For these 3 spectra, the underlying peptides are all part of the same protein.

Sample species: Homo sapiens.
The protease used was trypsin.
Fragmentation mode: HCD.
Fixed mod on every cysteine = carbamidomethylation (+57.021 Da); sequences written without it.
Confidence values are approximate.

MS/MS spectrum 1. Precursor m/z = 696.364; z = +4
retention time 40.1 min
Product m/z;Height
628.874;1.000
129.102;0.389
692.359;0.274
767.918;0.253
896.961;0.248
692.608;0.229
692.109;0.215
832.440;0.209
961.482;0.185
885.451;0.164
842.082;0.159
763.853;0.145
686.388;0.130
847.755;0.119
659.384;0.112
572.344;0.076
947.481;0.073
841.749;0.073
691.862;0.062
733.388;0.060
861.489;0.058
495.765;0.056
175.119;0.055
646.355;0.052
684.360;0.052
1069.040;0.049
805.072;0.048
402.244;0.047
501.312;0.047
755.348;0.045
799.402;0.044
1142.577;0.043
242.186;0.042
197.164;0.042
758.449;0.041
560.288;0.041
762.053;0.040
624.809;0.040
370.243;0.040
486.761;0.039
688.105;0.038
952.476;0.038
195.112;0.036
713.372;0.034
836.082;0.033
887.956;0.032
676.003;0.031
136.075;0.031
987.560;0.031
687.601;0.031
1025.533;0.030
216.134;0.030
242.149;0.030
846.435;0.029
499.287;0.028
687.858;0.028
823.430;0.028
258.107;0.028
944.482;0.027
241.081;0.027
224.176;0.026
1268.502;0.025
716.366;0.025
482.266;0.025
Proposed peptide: KLQEFSKEEEYDIRTQVSAVVQR
Reliability: 99%
Peak annotations: imm Y 136.075, y1 175.119, internal SK 216.134, b2-H2O 224.176, internal LQ 242.149, b2 242.186, internal QE 258.107, b3 370.243, y3 402.244, b4-NH3 482.266, b8-H2O^2 486.761, b8^2 495.765, b4 499.287, y4 501.312, b9^2 560.288, y5 572.344, b10^2 624.809, y11^2 628.874, b5 646.355, y6 659.384, y12^2 686.388, precursor-H2O^4 691.862, precursor-NH3^4 692.109, precursor-NH3^4 13C 692.359, precursor-NH3^4 13C2 692.608, b6-NH3 716.366, b6 733.388, b12-NH3^2 755.348, y7 758.449, y19^3 762.053, b12^2 763.853, y13^2 767.918, y20^3 805.072, y14-H2O^2 823.430, y14^2 832.440, y21^3 847.755, b7 861.489, y22^3 885.451, y15-H2O^2 887.956, y15^2 896.961, y16-H2O^2 952.476, y16^2 961.482, y9 987.560, y17^2 1025.533, y18^2 1069.040, y19^2 1142.577

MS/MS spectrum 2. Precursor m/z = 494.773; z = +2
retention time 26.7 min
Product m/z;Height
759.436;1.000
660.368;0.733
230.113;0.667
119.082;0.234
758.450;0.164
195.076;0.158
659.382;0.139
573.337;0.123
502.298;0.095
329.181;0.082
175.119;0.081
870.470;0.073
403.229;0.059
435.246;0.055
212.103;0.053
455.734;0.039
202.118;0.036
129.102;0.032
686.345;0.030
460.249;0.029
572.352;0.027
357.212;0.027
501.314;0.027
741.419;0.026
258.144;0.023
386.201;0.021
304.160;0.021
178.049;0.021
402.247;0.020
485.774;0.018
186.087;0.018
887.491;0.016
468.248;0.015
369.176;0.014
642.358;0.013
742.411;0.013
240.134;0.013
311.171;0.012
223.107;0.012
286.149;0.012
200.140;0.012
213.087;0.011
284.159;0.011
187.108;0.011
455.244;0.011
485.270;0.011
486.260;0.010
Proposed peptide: TQVSAVVQ[Deamidated]R
Reliability: 99%
Peak annotations: y1 175.119, internal VS 187.108, a2 202.118, b2-H2O 212.103, b2-NH3 213.087, b2 230.113, internal VSA-H2O 240.134, internal VSA 258.144, y2-H2O 286.149, y2 304.160, b3-H2O 311.171, b3 329.181, internal VSAV 357.212, y3-NH3 386.201, y3 403.229, y8-H2O^2 435.246, y4-NH3 485.270, precursor-H2O^2 485.774, precursor-NH3^2 486.260, y4 502.298, y5 573.337, y6-H2O 642.358, y6 660.368, y7-H2O 741.419, y7-NH3 742.411, y7 759.436, y8-NH3 870.470, y8 887.491

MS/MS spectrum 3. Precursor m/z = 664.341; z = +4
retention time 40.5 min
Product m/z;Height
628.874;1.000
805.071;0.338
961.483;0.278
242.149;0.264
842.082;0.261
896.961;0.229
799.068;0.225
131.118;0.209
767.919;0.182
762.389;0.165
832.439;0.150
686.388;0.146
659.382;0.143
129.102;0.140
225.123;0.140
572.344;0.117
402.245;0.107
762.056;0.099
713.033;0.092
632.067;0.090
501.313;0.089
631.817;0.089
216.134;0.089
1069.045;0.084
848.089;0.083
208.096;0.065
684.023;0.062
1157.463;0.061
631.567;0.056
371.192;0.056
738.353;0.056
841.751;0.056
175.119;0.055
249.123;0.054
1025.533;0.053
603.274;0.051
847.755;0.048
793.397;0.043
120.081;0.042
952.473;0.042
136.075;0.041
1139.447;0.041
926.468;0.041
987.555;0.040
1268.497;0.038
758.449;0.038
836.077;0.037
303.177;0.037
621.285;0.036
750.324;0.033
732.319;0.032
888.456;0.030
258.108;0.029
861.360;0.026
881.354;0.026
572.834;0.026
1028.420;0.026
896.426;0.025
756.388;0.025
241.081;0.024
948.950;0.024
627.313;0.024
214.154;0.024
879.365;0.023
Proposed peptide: LQEFSKEEEYDIRTQVSAVVQR
Reliability: 99%
Peak annotations: imm F 120.081, imm Y 136.075, y1 175.119, a2 214.154, internal SK 216.134, b2-NH3 225.123, b2 242.149, internal QE 258.108, y2 303.177, b3 371.192, y3 402.245, y4 501.313, y5 572.344, y11^2 628.874, y6 659.382, y17^3 684.023, y12^2 686.388, y18^3 713.033, y7 758.449, y19^3 762.056, y19^3 13C 762.389, y13^2 767.919, y20^3 805.071, y14^2 832.439, y21^3 847.755, y21^3 13C 848.089, y15^2 896.961, b15^2 948.950, y16-H2O^2 952.473, y16^2 961.483, y9 987.555, y17^2 1025.533, y18^2 1069.045

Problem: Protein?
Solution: Tripartite motif-containing protein 16 (TRIM16, O95361).

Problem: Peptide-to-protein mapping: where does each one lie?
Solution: KLQEFSKEEEYDIRTQVSAVVQR (331-353), LQEFSKEEEYDIRTQVSAVVQR (332-353), TQVSAVVQR (345-353).

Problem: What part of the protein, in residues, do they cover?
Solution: They cover 23 of 564 residues (4%).